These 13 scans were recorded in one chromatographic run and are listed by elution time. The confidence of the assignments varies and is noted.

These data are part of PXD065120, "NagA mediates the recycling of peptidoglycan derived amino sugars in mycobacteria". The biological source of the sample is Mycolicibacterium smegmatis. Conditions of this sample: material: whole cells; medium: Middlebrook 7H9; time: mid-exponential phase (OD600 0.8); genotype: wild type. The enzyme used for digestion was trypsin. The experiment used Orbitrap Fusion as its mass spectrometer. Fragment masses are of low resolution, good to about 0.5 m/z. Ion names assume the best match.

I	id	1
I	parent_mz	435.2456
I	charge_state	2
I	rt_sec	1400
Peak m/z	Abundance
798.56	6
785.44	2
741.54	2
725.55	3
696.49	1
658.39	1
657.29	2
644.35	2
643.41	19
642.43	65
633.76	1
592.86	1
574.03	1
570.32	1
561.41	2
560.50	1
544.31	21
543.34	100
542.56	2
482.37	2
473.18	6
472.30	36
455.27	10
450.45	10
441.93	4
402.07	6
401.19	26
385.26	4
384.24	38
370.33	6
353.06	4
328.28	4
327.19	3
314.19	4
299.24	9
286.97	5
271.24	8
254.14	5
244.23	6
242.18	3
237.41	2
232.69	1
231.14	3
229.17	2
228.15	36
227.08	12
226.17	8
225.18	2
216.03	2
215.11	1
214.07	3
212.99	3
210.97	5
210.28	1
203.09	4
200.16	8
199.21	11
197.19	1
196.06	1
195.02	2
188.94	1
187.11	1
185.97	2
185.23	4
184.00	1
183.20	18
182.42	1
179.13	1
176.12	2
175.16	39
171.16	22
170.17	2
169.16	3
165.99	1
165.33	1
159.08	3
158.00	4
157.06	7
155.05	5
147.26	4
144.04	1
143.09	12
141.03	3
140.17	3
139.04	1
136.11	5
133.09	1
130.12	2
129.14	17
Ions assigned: y1 +R at 175.16 | y3 +PE at 401.19 | y4 +A at 472.30 | y5 +A at 543.34 | y6 +V at 642.43 | y7 +V at 741.54 | y8 +G at 798.56 | b2 +AG at 129.14 | b3 +V at 228.15 | b4 +V at 327.19 | y3-17 at 384.24 | y4-17 at 455.27 | a4 at 299.24 | a5 at 370.33 | y3-17 iso1 at 385.26 | y3 iso1 at 402.07 | y4 iso1 at 473.18 | y5 iso1 at 544.31 | y6 iso1 at 643.41
Putative peptide: AGVVAAPER
Match confidence: 99%
Error: -0.0 ppm | Bonds covered: 7 of 8 | Protein: Histidine kinase/HSP90-like ATPase domain-containing protein (MSMEI_5969, I7GA44) | Protein positions: 13-21 | Order taken from the database: P7-E8

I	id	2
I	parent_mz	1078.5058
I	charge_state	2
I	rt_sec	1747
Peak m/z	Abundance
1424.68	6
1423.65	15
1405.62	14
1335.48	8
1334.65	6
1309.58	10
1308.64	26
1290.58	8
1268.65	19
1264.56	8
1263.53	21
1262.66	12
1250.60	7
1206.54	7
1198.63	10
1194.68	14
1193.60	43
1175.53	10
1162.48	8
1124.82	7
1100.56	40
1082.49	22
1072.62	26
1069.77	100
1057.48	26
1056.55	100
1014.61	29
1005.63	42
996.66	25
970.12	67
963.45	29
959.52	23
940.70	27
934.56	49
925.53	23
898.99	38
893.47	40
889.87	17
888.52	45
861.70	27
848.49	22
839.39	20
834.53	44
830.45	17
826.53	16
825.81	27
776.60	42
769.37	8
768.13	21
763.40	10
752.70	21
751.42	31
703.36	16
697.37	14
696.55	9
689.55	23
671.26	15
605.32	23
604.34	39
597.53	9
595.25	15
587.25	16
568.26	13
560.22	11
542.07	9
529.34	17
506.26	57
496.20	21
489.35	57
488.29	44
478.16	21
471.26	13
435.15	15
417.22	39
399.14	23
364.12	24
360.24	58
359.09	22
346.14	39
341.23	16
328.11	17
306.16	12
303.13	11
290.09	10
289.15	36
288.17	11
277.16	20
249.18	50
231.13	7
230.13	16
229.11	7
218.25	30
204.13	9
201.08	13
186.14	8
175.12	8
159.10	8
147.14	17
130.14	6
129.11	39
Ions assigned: y1 +K at 147.14 | y2 +A at 218.25 | y3 +A at 289.15 | y4 +A at 360.24 | y5 +E at 489.35 | y6 +D at 604.34 | y7 +F at 751.42 | y8 +H at 888.52 | y9 +A at 959.52 | y10 +P at 1056.55 | y11 +H at 1193.60 | y11^2 at 597.53 | y12 +D at 1308.64 | y13 +D at 1423.65 | y14^2 +K at 776.60 | y16^2 +AV at 861.70 | y18^2 +SA at 940.70 | b2 +EF at 277.16 | b3 +S at 364.12 | b4 +A at 435.15 | b5 +A at 506.26 | b6 +V at 605.32 | b8 +KD at 848.49 | b9 +D at 963.45 | b10 +H at 1100.56 | b12 +PA at 1268.65 | b15^2 +HFD at 834.53 | b16^2 +E at 898.99 | b17^2 +A at 934.56 | b18^2 +A at 970.12 | b19^2 +A at 1005.63 | y1-18 at 129.11 | y5-18 at 471.26 | y12-18 at 1290.58 | b3-18 at 346.14 | b4-18 at 417.22 | b5-18 at 488.29 | b8-18 at 830.45 | b10-18 at 1082.49 | b12-18 at 1250.60 | a2 at 249.18 | b6-18 or y6-17 at 587.25 | b13^2 or y13-18^2 at 703.36 | b13 or y13-18 at 1405.62 | p-18^2 at 1069.77 | y10 iso1 at 1057.48 | y11 iso1 at 1194.68 | y12 iso1 at 1309.58 | y13 iso1 at 1424.68
Putative peptide: EFSAAVKDDHPAHFDEAAAK
Match confidence: 99%
Error: +0.0 ppm | Bonds covered: 18 of 19 | Protein: UPF0336 protein MSMEG_0948 (MSMEG_0948, A0QR13) | Protein positions: 27-46 | Order taken from the database: E1-F2

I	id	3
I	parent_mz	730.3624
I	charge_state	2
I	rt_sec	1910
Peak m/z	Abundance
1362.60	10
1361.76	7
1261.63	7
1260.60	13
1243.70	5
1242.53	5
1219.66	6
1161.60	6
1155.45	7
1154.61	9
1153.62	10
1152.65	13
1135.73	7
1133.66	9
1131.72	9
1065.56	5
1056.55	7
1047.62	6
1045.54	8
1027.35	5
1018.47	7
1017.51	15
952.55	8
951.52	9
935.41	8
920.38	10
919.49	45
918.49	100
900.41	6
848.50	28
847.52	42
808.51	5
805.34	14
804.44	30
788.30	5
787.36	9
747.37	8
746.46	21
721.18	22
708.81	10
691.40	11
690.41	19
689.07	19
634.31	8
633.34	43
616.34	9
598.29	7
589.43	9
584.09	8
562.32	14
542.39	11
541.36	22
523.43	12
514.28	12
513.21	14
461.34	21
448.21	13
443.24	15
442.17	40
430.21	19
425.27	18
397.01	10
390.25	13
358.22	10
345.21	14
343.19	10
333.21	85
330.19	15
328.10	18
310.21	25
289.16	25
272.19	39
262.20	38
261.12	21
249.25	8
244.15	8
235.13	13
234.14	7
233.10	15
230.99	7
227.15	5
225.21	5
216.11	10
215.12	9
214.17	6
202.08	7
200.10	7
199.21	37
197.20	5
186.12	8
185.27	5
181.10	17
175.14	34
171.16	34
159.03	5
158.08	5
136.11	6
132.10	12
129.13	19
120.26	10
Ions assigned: y1 +R at 175.14 | y4 +DLW at 589.43 | y5 +T at 690.41 | y7 +DL at 918.49 | y10 +NDI at 1260.60 | y1-17 at 158.08 | y2-18 at 343.19 | y7-18 at 900.41 | y10-18 at 1242.53 | p-18^2 at 721.18 | immonium W at 159.03 | y7 iso1 at 919.49 | y10 iso1 at 1261.63
Putative peptide: QANDIDLTDLWR
Match confidence: 80%
Other candidates: QANDILDTDLWR, 10%
The peaks leave doubt about the order of one residue pair.

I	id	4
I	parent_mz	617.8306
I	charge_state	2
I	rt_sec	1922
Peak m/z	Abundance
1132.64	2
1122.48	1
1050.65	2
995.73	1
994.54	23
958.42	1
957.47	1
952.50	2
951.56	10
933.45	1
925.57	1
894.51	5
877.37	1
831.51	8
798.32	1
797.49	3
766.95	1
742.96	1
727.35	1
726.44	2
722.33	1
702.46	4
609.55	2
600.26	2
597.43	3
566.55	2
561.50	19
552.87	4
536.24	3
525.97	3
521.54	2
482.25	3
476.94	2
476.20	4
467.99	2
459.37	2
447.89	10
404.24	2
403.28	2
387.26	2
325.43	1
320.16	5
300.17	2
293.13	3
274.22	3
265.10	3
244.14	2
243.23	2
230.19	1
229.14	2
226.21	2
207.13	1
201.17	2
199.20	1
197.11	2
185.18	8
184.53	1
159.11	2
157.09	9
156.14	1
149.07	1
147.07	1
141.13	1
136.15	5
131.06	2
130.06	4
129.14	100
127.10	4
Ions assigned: y4 at 482.25 | y5 +D at 597.43 | y6 +E at 726.44 | y7 +A at 797.49 | y8 +P at 894.51 | y8^2 at 447.89 | y9 +G at 951.56 | y10 +V at 1050.65 | y10^2 at 525.97 | b2 +AI at 185.18 | y1-18 or a2 at 157.09 | y6 iso1 at 727.35 | y7 iso1 at 798.32 | y9 iso1 at 952.50
Putative peptide: AIVGPAEDLGHR
Match confidence: 99%
Error: +0.1 ppm | Bonds covered: 7 of 11 | Protein: D-oliose 4-ketoreductase (MSMEG_4652, A0R177) | Protein positions: 18-29 | Order taken from the database: A1-I2, L9-R12

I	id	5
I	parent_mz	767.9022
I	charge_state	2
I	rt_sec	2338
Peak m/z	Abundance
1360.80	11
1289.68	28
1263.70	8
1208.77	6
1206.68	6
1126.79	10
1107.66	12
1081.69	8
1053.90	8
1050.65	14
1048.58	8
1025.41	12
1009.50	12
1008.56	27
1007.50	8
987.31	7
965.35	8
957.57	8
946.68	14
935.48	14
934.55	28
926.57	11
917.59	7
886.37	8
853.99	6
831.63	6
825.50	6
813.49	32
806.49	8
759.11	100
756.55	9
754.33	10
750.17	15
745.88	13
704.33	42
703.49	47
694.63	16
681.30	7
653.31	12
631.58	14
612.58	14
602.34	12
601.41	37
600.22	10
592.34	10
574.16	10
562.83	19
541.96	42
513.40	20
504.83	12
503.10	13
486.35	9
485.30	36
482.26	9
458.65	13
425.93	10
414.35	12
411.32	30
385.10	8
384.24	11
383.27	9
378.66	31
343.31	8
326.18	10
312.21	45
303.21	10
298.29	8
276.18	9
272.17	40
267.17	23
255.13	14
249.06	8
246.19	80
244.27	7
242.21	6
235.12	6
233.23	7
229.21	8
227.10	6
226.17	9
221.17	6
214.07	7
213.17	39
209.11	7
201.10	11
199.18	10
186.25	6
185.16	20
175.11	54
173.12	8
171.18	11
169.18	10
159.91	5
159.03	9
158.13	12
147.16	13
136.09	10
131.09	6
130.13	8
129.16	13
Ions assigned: y1 +R at 175.11 | y2 +A at 246.19 | y5 +IIE at 601.41 | y7 +PD at 813.49 | y8 +I at 926.57 | y9^2 +R at 541.96 | y12^2 +HAD at 703.49 | b2 +EH at 267.17 | b8 at 934.55 | b11 +IIE at 1289.68 | b12 +A at 1360.80 | y1-17 at 158.13 | y2-17 at 229.21 | b2-18 at 249.06 | b5-17 at 592.34 | b8-17 at 917.59 | p-18^2 at 759.11 | y5 iso1 at 602.34 | b8 iso1 at 935.48
Putative peptide: EHADRIPDIIEAR
Match confidence: 99%
Error: -0.1 ppm | Bonds covered: 8 of 12 | Protein: GntR-family transcriptional regulator (MSMEI_2120, I7FAK8) | Protein positions: 91-103 | Order taken from the database: A3-D4, P7-D8, I9-E11

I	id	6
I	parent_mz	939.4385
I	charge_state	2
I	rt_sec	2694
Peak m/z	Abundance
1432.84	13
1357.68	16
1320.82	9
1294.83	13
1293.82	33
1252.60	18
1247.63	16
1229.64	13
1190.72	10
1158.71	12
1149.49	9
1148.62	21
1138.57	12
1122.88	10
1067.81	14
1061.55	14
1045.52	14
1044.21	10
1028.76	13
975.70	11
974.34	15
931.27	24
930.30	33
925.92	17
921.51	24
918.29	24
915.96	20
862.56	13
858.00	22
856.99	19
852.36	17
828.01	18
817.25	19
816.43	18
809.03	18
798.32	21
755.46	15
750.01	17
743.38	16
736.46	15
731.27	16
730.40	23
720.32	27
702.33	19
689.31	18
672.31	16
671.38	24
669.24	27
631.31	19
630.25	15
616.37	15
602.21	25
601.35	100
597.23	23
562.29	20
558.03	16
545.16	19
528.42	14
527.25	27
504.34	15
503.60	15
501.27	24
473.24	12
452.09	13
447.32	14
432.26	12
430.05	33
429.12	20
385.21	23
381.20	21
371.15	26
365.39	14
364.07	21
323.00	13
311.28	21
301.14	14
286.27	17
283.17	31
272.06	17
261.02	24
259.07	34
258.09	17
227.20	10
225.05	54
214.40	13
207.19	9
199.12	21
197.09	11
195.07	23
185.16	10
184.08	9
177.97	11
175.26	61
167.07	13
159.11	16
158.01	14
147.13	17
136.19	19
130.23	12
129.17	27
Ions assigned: y1 +K at 147.13 | y2 +N at 261.02 | y5 +GSV at 504.34 | y6 +P at 601.35 | y9 +PFE at 974.34 | y10 +S at 1061.55 | y12 +VS at 1247.63 | b6 at 631.31 | b8 +VS at 817.25 | y1-18 at 129.17 | y12-18 at 1229.64 | b2-18 at 258.09 | b2-17 at 259.07 | b4-17 at 430.05 | b5-17 at 527.25 | b13-17 at 1357.68 | a7 at 702.33 | y4 or b4 at 447.32 | y7 or b7 at 730.40 | y11 or b11 at 1148.62 | p-18^2 at 930.30 | y6 iso1 at 602.21
Putative peptide: QM[+15.9949]GNPSVSSPFEPGSVNK
Match confidence: 98%
Error: -0.0 ppm | Bonds covered: 7 of 17 | Protein: Penicillin-binding protein PbpB (pbpB, A0R022) | Protein positions: 341-358 | Order taken from the database: Q1-S6, V7-S8, P10-E12, G14-V16

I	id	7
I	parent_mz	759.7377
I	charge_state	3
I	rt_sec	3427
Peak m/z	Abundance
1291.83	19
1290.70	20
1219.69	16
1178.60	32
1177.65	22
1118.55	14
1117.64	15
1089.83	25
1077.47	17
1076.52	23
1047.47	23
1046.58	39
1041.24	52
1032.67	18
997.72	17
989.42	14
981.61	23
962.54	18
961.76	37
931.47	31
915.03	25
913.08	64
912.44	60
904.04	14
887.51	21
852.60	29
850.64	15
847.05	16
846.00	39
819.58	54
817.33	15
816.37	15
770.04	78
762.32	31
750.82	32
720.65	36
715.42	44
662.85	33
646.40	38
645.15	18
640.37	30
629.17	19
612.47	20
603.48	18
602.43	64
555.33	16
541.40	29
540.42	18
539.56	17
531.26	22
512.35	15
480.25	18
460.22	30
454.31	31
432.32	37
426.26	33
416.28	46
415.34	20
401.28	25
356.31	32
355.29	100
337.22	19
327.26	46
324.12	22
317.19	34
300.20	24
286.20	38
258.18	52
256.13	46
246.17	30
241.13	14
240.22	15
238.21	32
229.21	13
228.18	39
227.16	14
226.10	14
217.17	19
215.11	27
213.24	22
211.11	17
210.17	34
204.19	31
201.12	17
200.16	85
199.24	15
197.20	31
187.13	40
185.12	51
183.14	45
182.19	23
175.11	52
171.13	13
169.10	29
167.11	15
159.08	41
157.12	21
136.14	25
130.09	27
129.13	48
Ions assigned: y1 +R at 175.11 | y2 +A at 246.17 | y4 +GE at 432.32 | y5 +V at 531.26 | y6 +A at 602.43 | y7 +I at 715.42 | y8 +H at 852.60 | y9 +E at 981.61 | y10^2 +K at 555.33 | y12^2 +TN at 662.85 | y13^2 +D at 720.65 | y14^2 +V at 770.04 | y15^2 +V at 819.58 | y16^2 +W at 912.44 | y18^2 +AV at 997.72 | y19^2 +S at 1041.24 | y20^2 +P at 1089.83 | b2 +VP at 197.20 | b4 +SA at 355.29 | b5 +V at 454.31 | b6 +W at 640.37 | y2-18 at 228.18 | b4-18 at 337.22 | y11^2 or a6 at 612.47 | immonium W at 159.08 | b4 iso1 at 356.31 | y6 iso1 at 603.48
Putative peptide: VPSAVWVVDTNKEHIAVGEAR
Match confidence: 99%
Error: -0.0 ppm | Bonds covered: 18 of 20 | Protein: Small ribosomal subunit protein uS2 (rpsB, A0QVB8) | Protein positions: 157-177 | Order taken from the database: T10-N11, G18-E19

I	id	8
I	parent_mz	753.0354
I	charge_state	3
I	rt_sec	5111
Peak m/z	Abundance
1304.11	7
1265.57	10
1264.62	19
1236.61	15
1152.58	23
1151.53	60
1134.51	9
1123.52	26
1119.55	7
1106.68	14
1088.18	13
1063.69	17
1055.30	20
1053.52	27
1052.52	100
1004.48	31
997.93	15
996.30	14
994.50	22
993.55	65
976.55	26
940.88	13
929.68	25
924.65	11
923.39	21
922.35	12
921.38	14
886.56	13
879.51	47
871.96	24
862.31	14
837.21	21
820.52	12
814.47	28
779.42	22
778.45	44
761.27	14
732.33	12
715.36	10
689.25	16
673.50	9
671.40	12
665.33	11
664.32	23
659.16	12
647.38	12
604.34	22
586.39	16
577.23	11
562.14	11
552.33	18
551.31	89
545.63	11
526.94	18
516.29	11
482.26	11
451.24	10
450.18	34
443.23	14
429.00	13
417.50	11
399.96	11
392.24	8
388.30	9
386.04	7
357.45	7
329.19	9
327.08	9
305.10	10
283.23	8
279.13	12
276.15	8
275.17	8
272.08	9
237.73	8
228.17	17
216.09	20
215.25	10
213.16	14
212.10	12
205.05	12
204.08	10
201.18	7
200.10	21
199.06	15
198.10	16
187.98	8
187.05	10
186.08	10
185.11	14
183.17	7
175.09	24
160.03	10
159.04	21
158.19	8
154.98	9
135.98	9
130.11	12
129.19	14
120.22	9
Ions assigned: y1 +R at 175.09 | y4 +GAF at 450.18 | y5 +T at 551.31 | y6 +L at 664.32 | y7 +N at 778.45 | y8 +T at 879.51 | y9 +N at 993.55 | y10 +I at 1106.68 | y18^2 at 1063.69 | b7 at 923.39 | b8 +E at 1052.52 | b8^2 at 526.94 | b9 +V at 1151.53 | b10 +I at 1264.62 | b5 or y6-17 at 647.38 | y17-18^2 or y17-17^2 at 1004.48 | immonium F at 120.22 | y4 iso1 at 451.24 | y5 iso1 at 552.33 | y6 iso1 at 665.33 | y7 iso1 at 779.42 | y9 iso1 at 994.50 | b8 iso1 at 1053.52 | b9 iso1 at 1152.58 | b10 iso1 at 1265.57
Putative peptide: MTEERFEEVINTNLTGAFR
Match confidence: 99%
Error: -0.0 ppm | Bonds covered: 11 of 18 | Protein: 3-oxoacyl-[acyl-carrier-protein] reductase MabA (mabA, P71534) | Protein positions: 108-126 | Order taken from the database: T2-E7, G16-F18

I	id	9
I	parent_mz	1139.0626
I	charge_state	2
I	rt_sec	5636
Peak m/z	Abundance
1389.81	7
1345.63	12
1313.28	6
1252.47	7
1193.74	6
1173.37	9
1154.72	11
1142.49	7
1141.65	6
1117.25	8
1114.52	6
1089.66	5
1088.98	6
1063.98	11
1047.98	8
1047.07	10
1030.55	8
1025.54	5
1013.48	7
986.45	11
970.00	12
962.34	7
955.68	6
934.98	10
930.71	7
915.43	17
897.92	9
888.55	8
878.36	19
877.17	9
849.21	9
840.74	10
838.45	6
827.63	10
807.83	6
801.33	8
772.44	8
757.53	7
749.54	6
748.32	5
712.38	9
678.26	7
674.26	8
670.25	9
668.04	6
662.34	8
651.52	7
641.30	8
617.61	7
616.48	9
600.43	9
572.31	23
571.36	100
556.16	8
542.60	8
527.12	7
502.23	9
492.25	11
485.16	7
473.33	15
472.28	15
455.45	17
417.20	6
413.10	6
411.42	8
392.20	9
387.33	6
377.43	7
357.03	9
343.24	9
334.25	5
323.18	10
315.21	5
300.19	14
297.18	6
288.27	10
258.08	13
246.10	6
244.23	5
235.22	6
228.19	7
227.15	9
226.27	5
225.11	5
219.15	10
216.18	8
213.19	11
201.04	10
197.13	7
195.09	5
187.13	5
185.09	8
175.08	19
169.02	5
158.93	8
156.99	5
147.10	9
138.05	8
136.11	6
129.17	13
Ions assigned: y1 +R at 175.08 | y5 at 571.36 | y7 +AD at 757.53 | y8 +M at 888.55 | b2 +SR at 244.23 | b3 +L at 357.03 | b4 +D at 472.28 | b5 +Q at 600.43 | b7 +YD at 878.36 | b12 at 1389.81 | y9-17 at 986.45 | b2-18 at 226.27 | b2-17 at 227.15 | a2 at 216.18 | immonium Y at 136.11
Putative peptide: SRLDQYDLAVIDMADPAIDR
Match confidence: 90%
Error: -0.0 ppm | Bonds covered: 9 of 19 | Protein: Linear gramicidin synthetase subunit D (mps2, Q3L891) | Protein positions: 150-169 | Order taken from the database: S1-R2, Y6-D7, L8-D12, A14-D15, P16-D19

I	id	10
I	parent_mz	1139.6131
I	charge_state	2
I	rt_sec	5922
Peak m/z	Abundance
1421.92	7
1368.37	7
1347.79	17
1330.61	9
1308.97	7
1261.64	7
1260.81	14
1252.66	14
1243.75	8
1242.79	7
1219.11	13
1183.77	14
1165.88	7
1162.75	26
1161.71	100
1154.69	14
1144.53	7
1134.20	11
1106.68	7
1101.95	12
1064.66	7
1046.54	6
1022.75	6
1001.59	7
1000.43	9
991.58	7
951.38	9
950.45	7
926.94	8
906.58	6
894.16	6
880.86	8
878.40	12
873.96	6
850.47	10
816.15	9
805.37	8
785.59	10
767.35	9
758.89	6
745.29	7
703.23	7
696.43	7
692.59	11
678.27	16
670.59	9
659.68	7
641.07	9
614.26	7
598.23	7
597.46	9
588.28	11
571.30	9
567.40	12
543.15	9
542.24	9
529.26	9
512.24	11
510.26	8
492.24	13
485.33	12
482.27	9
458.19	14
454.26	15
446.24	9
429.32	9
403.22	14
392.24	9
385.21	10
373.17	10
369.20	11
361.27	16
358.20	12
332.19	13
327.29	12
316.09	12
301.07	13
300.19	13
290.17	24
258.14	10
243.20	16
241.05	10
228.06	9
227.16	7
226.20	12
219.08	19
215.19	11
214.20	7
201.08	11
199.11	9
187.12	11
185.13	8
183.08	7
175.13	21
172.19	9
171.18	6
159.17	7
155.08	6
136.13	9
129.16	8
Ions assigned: y1 +R at 175.13 | y4 +HAA at 454.26 | y5 +I at 567.40 | y6 +E at 696.43 | y7 +A at 767.35 | y10 +IAL at 1064.66 | y11 +P at 1161.71 | y12 +V at 1260.81 | y13 +S at 1347.79 | b2 +FA at 219.08 | b3 +A at 290.17 | b4 +A at 361.27 | b6 +LN at 588.28 | b7 +D at 703.23 | y3-17 at 300.19 | y10-18 at 1046.54 | y12-18 at 1242.79 | y12-17 at 1243.75 | b2-18 at 201.08 | b6-17 at 571.30 | b10-18 at 1000.43 | a5 at 446.24 | y11 iso1 at 1162.75 | y12 iso1 at 1261.64
Putative peptide: FAAALNDDLSVPIALAEIHAAR
Match confidence: 99%
Error: -0.0 ppm | Bonds covered: 14 of 21 | Protein: Cysteine--tRNA ligase (cysS, A0R558) | Protein positions: 352-373 | Order taken from the database: F1-A2, L5-N6, D8-L9, I13-L15, H19-A21

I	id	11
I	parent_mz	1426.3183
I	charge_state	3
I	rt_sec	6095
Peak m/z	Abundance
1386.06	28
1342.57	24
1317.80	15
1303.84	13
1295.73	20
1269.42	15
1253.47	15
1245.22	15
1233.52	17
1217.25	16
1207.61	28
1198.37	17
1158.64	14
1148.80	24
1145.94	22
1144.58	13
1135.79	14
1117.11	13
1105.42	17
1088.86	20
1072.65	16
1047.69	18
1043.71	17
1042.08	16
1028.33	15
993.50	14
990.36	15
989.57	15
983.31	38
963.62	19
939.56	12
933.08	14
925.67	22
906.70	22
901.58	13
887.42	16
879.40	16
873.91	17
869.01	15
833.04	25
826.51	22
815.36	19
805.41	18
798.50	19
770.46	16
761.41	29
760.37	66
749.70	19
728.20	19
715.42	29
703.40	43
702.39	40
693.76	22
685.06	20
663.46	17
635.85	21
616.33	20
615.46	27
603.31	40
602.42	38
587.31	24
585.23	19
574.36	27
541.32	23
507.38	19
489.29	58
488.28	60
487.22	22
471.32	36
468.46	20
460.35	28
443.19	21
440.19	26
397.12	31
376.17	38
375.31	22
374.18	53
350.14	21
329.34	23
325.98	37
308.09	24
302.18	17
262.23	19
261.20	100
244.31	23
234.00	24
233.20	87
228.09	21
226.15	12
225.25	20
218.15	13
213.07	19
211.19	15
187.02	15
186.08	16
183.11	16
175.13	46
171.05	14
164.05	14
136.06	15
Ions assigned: y1 +R at 175.13 | y6 at 760.37 | b5 at 602.42 | b7 +NV at 815.36 | y4-17 at 587.31 | b4-18 at 471.32 | a5 at 574.36 | immonium Y at 136.06 | y6 iso1 at 761.41
Putative peptide: LDPYLNVDPGTMNPFQHGEVFVTEDGAETDLDVGHYER
Match confidence: 60%

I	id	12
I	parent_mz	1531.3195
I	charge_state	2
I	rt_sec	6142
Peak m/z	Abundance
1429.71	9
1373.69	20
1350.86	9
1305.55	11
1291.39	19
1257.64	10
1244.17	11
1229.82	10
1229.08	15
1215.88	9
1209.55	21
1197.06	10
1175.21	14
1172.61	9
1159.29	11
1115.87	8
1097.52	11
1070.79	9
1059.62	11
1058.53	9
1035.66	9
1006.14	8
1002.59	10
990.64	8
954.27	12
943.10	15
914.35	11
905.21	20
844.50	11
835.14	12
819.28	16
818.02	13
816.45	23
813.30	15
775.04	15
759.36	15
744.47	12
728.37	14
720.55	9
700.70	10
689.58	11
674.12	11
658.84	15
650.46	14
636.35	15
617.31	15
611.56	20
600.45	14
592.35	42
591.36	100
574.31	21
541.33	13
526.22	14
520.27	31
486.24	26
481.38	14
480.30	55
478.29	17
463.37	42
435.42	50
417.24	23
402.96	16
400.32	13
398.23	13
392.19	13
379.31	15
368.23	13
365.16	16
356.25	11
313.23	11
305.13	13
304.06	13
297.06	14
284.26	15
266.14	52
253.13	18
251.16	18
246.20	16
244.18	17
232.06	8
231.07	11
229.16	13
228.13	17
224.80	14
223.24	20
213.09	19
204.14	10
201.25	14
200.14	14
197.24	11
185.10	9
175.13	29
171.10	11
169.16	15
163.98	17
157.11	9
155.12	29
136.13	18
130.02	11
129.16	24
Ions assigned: y1 +R at 175.13 | y2 +E at 304.06 | y3 +I at 417.24 | y5 +AE at 617.31 | y7 +QA at 816.45 | y9 +EI at 1058.53 | y12 +SDL at 1373.69 | b2 +VL at 213.09 | b4 +IH at 463.37 | b5 +Q at 591.36 | b7 +PA at 759.36 | y1-18 at 157.11 | b5-17 at 574.31 | a2 at 185.10 | a8 at 844.50 | b5 iso1 at 592.35
Putative peptide: VLIHQPALSGVIQGQFSDLEIQAAEIER
Match confidence: 90%
Error: +0.0 ppm | Bonds covered: 11 of 27 | Protein: ATP-dependent Clp protease proteolytic subunit (clpP, I7GDX1) | Protein positions: 136-163 | Order taken from the database: V1-L2, I3-H4, P6-A7, L8-F16, S17-L19, E20-I21, Q22-A23, A24-E25

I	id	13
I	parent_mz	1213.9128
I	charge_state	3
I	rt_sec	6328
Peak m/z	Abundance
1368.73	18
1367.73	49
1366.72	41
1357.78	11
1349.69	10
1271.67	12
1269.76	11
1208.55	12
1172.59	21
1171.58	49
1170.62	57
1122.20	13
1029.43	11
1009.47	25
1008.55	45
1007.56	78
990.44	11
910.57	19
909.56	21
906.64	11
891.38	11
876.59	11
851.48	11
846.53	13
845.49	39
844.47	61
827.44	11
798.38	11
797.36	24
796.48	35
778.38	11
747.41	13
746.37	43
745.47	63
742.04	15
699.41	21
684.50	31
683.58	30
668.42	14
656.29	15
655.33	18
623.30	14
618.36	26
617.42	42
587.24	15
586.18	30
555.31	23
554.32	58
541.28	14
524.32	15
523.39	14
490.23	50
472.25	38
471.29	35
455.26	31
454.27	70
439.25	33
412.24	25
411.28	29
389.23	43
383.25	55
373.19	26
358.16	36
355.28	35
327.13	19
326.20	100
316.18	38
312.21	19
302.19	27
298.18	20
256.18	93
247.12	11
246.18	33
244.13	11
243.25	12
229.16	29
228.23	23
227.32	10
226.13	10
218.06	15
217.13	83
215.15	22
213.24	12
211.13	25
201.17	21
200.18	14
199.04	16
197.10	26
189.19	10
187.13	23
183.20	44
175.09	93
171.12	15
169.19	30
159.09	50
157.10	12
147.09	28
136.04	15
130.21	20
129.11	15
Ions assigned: y3 +HAR at 383.25 | y4 +A at 454.27 | y5 +Y at 617.42 | y6 +Q at 745.47 | y6^2 at 373.19 | y7 +V at 844.47 | y8 +Y at 1007.56 | y9 +Y at 1170.62 | y10 +V at 1269.76 | y11 +P at 1366.72 | b4 at 389.23 | b5 +T at 490.23 | y2-17 at 229.16 | y7-17 at 827.44 | y11-17 at 1349.69 | b3-18 at 256.18 | b5-18 at 472.25 | a2 at 147.09 | b2-18 or y1-18 at 157.10 | b2 or y1 at 175.09 | y2 or a3 at 246.18 | immonium Y at 136.04 | immonium W at 159.09 | y7 iso1 at 845.49 | y8 iso1 at 1008.55 | y9 iso1 at 1171.58
Putative peptide: SSVDTPIDIDLELWSSASNENPVYYVQYAHAR
Match confidence: 90%
Error: +0.0 ppm | Bonds covered: 11 of 31 | Protein: Arginine--tRNA ligase (argS, Q9X5M0) | Protein positions: 404-435 | Order taken from the database: S1-D4, P6-N21, H30-R32